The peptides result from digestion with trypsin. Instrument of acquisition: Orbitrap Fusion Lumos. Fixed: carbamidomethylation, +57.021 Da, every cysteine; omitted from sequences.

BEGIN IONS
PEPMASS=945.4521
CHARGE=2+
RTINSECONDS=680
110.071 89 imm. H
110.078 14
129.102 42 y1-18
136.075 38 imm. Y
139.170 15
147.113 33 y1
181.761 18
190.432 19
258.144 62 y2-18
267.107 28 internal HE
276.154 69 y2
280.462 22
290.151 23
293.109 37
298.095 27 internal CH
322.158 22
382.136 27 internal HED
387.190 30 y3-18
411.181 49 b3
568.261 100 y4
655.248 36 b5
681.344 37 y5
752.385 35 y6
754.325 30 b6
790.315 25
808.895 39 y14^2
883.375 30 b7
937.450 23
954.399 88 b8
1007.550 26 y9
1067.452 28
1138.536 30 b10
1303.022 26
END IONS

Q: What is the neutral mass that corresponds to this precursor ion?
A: Take the m/z, subtract 1.00728, multiply what remains by 2, and you get 1888.890 Da.

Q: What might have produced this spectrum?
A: LCHEDVEALAAIYEEK
Probability: 99%